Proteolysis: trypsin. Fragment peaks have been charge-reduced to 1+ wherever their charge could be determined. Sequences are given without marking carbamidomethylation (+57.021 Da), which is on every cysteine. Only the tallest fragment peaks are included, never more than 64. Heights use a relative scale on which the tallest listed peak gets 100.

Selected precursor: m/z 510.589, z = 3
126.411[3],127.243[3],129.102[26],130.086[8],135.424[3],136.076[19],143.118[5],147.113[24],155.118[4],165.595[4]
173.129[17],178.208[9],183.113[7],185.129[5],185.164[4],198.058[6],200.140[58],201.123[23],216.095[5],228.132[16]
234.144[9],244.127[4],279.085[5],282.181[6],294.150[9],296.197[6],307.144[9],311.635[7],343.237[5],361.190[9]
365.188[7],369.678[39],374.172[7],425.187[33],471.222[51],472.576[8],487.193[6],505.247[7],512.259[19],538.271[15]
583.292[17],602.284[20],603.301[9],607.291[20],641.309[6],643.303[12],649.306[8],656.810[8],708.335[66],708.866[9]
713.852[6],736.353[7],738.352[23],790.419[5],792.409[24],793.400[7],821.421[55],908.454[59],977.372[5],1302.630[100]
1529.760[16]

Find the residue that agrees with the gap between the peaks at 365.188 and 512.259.
Gap of 147.071 observed, consistent with residue mass 147.068 for phenylalanine (F).

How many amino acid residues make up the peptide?
Residue count: 13.

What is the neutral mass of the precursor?
1528.745 Da, from (m/z − 1.00728) × 3.

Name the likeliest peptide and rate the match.
NLVGRDHPEFMSK, probability 99%

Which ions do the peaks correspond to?
147.113	y1
234.144	y2
365.188	y3
512.259	y4
738.352	y6
369.678	y6^2
602.284	y10^2
1302.630	y11
472.576	y12^3
228.132	b2
792.409	b7
583.292	b10^2
129.102	y1-H2O
130.086	y1-NH3
643.303	y11-NH3^2
200.140	a2
1529.760	prec
374.172	internal PEF